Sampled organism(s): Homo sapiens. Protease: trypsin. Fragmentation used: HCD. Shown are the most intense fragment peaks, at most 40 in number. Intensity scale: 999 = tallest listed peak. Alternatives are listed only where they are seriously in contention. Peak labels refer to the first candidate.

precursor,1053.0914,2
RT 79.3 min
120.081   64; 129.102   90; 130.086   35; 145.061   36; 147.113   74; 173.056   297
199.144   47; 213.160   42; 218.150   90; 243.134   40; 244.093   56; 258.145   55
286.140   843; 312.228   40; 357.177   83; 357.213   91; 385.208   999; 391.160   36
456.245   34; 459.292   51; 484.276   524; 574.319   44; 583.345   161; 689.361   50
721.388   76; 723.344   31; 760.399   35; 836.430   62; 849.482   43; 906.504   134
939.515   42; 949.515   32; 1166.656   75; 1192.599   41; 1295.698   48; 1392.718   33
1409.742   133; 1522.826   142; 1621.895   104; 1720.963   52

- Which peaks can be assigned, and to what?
  147.113 = y1 +K, 218.150 = y2 +A, 459.292 = y4 +QI, 574.319 = y5 +D, 721.388 = y6 +F, 849.482 = y7 +K, 906.504 = y8 +G, 1166.656 = y10 +LF, 1295.698 = y11 +E, 1409.742 = y12 +N, 1522.826 = y13 +L, 1621.895 = y14 +V, 1720.963 = y15 +V, 173.056 = b1 +(+43.01)-E, 286.140 = b2 +L, 385.208 = b3 +V, 484.276 = b4 +V, 583.345 = b5 +V, 939.515 = b8 +LNE, 129.102 = y1-H2O, 130.086 = y1-NH3, 1392.718 = y12-NH3, 145.061 = a1, 258.145 = a2, 357.213 = a3, 199.144 = VV internal, 213.160 = LV internal, 243.134 = EL internal, 244.093 = NE internal, 312.228 = LVV internal, 357.177 = LNE internal, 391.160 = FDQ internal, 456.245 = VLNE internal, 120.081 = imm(F)

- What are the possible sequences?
  * (+43.01)-ELVVVLNELFGKFDQIAK - 0.99

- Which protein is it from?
  Adenylate cyclase type 7 (ADCY7, P51828), residues 299 to 316.

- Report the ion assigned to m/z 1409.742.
  m/z 1409.742 is y12: the last 12 residues (NELFGKFDQIAK), charge 1+.

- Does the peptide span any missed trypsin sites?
  The enzyme failed to cut after K12, giving a count of 1.

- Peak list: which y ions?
  y1, y2, y4, y5, y6, y7, y8, y10, y11, y12, y13, y14 and y15.